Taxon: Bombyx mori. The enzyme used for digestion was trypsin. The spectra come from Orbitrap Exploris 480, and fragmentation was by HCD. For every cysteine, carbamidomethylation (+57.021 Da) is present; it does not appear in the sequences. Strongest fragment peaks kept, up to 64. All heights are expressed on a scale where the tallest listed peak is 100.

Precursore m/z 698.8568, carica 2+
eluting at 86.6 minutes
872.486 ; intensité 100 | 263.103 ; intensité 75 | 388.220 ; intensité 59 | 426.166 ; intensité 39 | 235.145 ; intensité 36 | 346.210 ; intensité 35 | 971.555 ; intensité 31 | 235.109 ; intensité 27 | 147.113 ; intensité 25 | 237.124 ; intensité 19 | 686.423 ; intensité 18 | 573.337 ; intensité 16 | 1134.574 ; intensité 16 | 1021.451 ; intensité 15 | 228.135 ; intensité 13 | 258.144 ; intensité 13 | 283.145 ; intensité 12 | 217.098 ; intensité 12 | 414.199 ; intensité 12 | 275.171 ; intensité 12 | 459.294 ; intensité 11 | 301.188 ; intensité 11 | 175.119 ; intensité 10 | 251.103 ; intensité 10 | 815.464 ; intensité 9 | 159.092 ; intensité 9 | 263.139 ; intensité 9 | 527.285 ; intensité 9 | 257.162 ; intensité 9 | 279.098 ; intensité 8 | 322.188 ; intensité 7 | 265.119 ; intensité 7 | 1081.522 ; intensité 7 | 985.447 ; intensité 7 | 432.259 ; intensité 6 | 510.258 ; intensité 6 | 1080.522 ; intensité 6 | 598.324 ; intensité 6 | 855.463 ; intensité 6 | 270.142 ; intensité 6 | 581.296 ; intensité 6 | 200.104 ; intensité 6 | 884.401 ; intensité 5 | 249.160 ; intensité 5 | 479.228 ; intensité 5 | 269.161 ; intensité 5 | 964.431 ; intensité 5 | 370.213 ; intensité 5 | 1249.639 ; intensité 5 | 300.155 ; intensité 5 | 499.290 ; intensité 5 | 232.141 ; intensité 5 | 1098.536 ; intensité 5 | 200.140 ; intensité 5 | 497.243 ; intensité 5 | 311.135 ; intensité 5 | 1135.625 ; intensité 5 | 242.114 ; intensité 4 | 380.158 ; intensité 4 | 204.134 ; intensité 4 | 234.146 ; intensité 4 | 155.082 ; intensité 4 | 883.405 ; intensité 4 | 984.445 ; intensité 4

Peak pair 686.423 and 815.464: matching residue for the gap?
Gap: 129.041 | Match: glutamate (E) | Residue mass: 129.043

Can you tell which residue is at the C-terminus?
Lysine [K].

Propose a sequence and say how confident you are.
FDYVGELNIAQK 99%

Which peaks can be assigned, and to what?
147.113 (y1) | 200.104 (internal-AQ) | 200.140 (internal-LN-CO) | 228.135 (internal-LN) | 235.109 (a2) | 235.145 (internal-YV-CO) | 251.103 (internal-DY-CO) | 257.162 (y2-H2O) | 258.144 (y2-NH3) | 263.103 (b2) | 263.139 (internal-YV) | 275.171 (y2) | 279.098 (internal-DY) | 300.155 (internal-GEL) | 346.210 (y3) | 414.199 (internal-GELN) | 426.166 (b3) | 459.294 (y4) | 573.337 (y5) | 686.423 (y6) | 815.464 (y7) | 855.463 (y8-NH3) | 872.486 (y8) | 971.555 (y9) | 1249.639 (y11)

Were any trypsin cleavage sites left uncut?
Zero.

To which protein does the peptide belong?
Carboxylesterase type B domain-containing protein (733006, A0A8R2M7F2), residues 510 to 521 (other genes whose proteins hold it: 3).

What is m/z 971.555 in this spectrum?
The peak at m/z 971.555 comes from y9, that is, the last 9 residues (VGELNIAQK), charge 1+.

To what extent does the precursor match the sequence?
The m/z should be 698.8590 in theory, so the error is -3.1 ppm.